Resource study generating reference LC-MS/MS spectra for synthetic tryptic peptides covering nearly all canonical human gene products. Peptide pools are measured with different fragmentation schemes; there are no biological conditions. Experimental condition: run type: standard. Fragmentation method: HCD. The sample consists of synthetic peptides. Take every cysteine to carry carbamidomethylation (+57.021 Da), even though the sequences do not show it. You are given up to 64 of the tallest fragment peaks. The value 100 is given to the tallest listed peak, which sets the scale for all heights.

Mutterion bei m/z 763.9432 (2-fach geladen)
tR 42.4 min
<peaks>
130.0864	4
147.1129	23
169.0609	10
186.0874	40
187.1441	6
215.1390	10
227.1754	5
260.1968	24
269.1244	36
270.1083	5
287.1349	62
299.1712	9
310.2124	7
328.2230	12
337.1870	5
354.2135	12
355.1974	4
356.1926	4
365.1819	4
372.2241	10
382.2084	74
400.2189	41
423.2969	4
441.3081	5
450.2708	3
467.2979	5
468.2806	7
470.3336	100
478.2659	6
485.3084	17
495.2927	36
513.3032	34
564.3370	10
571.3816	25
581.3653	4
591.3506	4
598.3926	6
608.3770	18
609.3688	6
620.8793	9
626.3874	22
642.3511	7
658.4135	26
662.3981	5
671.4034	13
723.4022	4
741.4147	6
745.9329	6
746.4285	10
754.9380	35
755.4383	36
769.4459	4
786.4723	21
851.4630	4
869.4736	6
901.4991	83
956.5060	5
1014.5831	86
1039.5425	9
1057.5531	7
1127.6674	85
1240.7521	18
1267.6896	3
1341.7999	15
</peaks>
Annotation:
  147.11 y1
  260.20 y2
  470.33 y4
  571.38 y5
  658.41 y6
  786.47 y7
  901.50 y8
  1014.58 y9
  1127.67 y10
  564.34 y10^2
  1240.75 y11
  620.88 y11^2
  1341.80 y12
  671.40 y12^2
  186.09 b2
  287.13 b3
  400.22 b4
  513.30 b5
  626.39 b6
  741.41 b7
  869.47 b8
  956.51 b9
  1057.55 b10
  1267.69 b12
  130.09 y1-NH3
  769.45 y7-NH3
  662.40 y12-H2O^2
  169.06 b2-NH3
  269.12 b3-H2O
  270.11 b3-NH3
  382.21 b4-H2O
  495.29 b5-H2O
  608.38 b6-H2O
  723.40 b7-H2O
  851.46 b8-H2O
  1039.54 b10-H2O
  372.22 a4
  485.31 a5
  598.39 a6
  754.94 prec-H2O^2
  187.14 int. TI-CO
  215.14 int. TI
  227.18 int. IL
  310.21 int. TIL-H2O
  328.22 int. TIL
  441.31 int. TILL
  755.44 prec-H2O^2 13C
Ranking:
1. GQTILLDQSTPILK (near certain, 99%)
Mods: none | Molecular formula: C68H119N17O22 | Monoisotopic mass: 1525.8716 Da | Error: +0.2 ppm | Explained intensity: 92% | Bonds covered: 11 of 13 | Neutral mass: 1525.872 Da | Order not shown by the fragments: G1-Q2, P11-I12